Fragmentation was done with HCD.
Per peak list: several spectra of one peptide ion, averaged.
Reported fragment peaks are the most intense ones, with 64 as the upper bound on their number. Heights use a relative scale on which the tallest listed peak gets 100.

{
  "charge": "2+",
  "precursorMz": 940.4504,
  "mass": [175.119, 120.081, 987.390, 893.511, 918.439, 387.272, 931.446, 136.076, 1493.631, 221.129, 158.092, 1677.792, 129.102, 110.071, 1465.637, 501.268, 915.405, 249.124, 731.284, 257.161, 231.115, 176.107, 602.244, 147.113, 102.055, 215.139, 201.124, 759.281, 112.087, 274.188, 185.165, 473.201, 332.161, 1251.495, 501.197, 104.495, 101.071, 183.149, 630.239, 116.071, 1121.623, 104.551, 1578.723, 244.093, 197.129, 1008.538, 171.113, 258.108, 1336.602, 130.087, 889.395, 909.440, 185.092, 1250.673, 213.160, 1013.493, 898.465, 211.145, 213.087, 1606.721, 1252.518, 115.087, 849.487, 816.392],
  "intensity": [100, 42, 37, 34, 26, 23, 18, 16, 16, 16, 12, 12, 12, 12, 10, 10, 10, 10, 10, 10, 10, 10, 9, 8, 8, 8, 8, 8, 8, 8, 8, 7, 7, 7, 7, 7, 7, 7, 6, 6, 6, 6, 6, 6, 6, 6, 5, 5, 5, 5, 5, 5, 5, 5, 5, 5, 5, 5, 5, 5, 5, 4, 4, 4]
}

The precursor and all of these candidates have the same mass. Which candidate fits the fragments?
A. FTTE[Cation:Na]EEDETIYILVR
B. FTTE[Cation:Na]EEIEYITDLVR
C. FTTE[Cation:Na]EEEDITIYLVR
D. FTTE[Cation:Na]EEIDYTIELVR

FTTE[Cation:Na]EEIDYTIELVR, choice D. b and y ions that find a matching peak: 12 for A, 13 for B, 12 for C and 16 for D.

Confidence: 0.99
Annotation: 102.055 = imm. E, 112.087 = imm. R-NH3, 120.081 = imm. F, 136.076 = imm. Y, 158.092 = y1-NH3, 175.119 = y1, 185.165 = internal-LV-CO, 197.129 = internal-TI-H2O, 213.160 = internal-LV, 215.139 = internal-TI, 221.129 = a2, 231.115 = b2-H2O, 249.124 = b2, 257.161 = y2-NH3, 274.188 = y2, 332.161 = b3-H2O, 387.272 = y3, 473.201 = a4, 501.197 = b4, 602.244 = a5, 630.239 = b5, 731.284 = a6, 759.281 = b6, 816.392 = y13^2, 893.511 = y7, 931.446 = p-H2O^2, 987.390 = b8, 1008.538 = y8, 1121.623 = y9, 1250.673 = y10, 1251.495 = b10, 1252.518 = b10 isotope, 1465.637 = a12, 1493.631 = b12, 1578.723 = a13, 1606.721 = b13